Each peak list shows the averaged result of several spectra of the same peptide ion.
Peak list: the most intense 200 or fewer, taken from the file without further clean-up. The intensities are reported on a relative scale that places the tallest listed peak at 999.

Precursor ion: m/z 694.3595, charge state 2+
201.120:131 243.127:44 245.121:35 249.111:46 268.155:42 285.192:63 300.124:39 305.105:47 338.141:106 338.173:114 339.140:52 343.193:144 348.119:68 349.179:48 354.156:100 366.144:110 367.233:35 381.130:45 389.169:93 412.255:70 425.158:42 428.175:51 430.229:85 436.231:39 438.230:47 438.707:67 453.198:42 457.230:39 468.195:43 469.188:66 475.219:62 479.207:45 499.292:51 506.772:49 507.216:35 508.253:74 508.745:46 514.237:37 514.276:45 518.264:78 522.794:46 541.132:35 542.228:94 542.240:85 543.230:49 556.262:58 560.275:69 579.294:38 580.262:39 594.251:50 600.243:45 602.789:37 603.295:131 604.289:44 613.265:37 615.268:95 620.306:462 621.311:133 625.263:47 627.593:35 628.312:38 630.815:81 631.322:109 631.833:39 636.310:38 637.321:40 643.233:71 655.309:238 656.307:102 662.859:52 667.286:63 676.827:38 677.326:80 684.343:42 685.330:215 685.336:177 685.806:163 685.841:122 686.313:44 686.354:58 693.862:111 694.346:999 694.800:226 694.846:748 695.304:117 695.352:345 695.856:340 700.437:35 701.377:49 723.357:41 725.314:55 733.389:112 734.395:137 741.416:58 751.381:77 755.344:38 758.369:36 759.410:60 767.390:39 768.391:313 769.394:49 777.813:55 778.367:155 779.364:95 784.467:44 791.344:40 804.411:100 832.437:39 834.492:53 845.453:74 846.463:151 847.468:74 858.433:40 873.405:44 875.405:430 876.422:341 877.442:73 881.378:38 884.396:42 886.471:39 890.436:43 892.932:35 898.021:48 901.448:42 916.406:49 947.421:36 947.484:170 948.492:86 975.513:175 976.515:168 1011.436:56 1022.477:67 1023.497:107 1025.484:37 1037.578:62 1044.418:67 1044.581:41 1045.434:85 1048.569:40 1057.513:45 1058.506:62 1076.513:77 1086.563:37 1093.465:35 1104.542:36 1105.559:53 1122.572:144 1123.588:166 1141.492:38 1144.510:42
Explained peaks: 620.306 y(6), 733.389 y(7), 846.463 y(8), 975.513 y(9), 1122.572 y(10), 542.228 b(5), 655.309 b(6), 768.391 b(7), 1105.559 y(10)-17, 514.237 a(5), 685.336 p-18(2+), 694.346 p(2+), 543.230 b(5) 13C, 621.311 y(6) 13C, 656.307 b(6) 13C, 685.841 p-18(2+) 13C, 686.354 p-18(2+) 13C2, 694.846 p(2+) 13C, 695.352 p(2+) 13C2, 695.856 p(2+) 13C3, 769.394 b(7) 13C, 847.468 y(8) 13C, 976.515 y(9) 13C, 1123.588 y(10) 13C
Best candidate: GAHFELLPFGSGR [near certain, 99%]
Calculated monoisotopic mass: 1386.7044 Da
Cleavages seen: 5 of 12
Residues the ladder does not order: G1-H3, P8-R13

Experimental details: The sample under study is from Zea mays. The peptide ions were fragmented by CID.